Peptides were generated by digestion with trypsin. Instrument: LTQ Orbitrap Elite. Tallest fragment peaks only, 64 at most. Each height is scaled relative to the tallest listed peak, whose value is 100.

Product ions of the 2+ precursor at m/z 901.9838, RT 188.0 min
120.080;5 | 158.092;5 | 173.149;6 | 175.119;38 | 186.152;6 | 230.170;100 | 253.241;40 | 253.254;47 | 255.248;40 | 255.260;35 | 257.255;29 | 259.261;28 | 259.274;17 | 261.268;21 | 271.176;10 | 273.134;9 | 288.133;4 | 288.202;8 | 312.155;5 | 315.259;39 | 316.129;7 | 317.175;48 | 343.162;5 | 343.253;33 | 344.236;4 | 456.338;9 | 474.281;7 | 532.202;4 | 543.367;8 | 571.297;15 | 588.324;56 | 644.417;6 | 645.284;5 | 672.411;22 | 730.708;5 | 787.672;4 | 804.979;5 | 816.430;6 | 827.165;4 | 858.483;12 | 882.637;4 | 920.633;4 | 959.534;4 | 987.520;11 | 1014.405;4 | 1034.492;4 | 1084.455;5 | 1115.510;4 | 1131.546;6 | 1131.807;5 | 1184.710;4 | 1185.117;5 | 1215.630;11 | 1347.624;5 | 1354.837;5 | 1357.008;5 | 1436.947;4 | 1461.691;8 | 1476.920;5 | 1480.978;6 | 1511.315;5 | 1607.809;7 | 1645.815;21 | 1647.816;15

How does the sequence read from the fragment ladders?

With m/z 901.9838 and charge 2+, the precursor has a neutral mass of 1801.953 Da.

Start at 19.018 (water plus a proton) and follow the y series from the C-terminus:
y1 175.119: +156.101 = R
y2 288.202: +113.083 = L/I
y3 474.281: +186.079 = W
y4 588.324: +114.043 = N
y6 816.430: +228.106 = perhaps D + L/I, or E + V, or M + P (order unknown)
y8 1131.546: +315.116 = perhaps E + W (order unknown)
y10 1347.624: +216.078 = perhaps D + T, or E + S (order unknown)
Gap from the last y ion to MH+: 455.34 = maybe L/I + L/I, after taking off the terminal +229.16

b fragments, read from the N-terminus, starting with one proton (1.007):
b1 343.253: +342.246 = L/I with the terminal +229.16
b2 456.338: +113.085 = L/I
b3 543.367: +87.029 = S
b4 672.411: +129.044 = E
b5 858.483: +186.072 = W
b6 987.520: +129.037 = E
b8 1215.630: +228.110 = perhaps D + L/I, or E + V, or M + P (order unknown)

Sequence with mass gaps: (+229.16)-LLSEWE[228.110 Da]NWLR. L = Leu or Ile.

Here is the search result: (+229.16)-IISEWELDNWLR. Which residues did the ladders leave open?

The gap of 228.110 is LD, calculated 228.111.
The peptide's calculated mass is 1801.957 Da.

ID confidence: secure
Ion assignments: 158.092 [y(1)-17] | 175.119 [y(1)] | 230.170 [whole tag] | 271.176 [y(2)-17] | 288.202 [y(2)] | 315.259 [a(1)] | 343.162 [internal LDN] | 343.253 [b(1)] | 456.338 [b(2)] | 474.281 [y(3)] | 532.202 [internal SEWE] | 543.367 [b(3)] | 571.297 [y(4)-17] | 588.324 [y(4)] | 644.417 [a(4)] | 672.411 [b(4)] | 816.430 [y(6)] | 858.483 [b(5)] | 959.534 [a(6)] | 987.520 [b(6)] | 1131.546 [y(8)] | 1215.630 [b(8)] | 1347.624 [y(10)]